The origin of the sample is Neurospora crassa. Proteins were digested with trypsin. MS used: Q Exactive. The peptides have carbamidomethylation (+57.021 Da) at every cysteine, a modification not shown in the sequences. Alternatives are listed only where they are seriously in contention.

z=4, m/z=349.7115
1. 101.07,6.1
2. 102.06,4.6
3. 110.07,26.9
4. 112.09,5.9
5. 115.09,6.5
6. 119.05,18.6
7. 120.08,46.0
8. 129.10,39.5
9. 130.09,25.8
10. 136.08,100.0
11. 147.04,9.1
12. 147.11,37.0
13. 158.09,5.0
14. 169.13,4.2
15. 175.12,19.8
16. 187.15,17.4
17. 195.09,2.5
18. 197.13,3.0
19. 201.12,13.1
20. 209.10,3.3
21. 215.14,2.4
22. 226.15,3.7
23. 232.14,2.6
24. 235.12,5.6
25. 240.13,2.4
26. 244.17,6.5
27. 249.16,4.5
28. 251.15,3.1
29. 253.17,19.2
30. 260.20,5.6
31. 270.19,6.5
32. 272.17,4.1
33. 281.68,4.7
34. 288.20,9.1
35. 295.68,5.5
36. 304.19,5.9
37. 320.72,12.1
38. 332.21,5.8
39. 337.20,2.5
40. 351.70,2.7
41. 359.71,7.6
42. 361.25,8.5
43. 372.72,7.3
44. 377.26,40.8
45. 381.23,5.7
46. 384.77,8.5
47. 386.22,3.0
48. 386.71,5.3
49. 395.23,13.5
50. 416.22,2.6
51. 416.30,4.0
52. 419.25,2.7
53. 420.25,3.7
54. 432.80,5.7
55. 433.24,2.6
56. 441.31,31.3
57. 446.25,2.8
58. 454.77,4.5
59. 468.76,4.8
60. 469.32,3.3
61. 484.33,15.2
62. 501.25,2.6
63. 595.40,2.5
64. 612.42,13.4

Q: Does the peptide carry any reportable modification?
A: No.

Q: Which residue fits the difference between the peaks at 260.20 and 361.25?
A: With a residue mass of 101.05, threonine (T) matches the gap of 101.05.

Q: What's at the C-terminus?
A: Residue: lysine (K).

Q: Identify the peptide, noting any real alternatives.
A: AKRPHQAFVTIK (0.99)

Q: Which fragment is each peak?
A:
101.07  immonium Q
110.07  immonium H
112.09  immonium R-NH3
120.08  immonium F
129.10  y(1)-H2O
130.09  y(1)-NH3
147.11  y(1)
260.20  y(2)
295.68  b(5)++
304.19  y(5)++
359.71  b(6)++
361.25  y(3)
386.22  b(7)-H2O++
386.71  b(7)-NH3++
395.23  b(7)++
468.76  b(8)++

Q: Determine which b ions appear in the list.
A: b5, b6, b7 and b8.

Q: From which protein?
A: Oligosaccharyltransferase subunit ribophorin II (NCU11248, A7UW84), residues 73 to 84.

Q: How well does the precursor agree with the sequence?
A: The calculated m/z comes out at 349.7109, for an error of +1.6 ppm.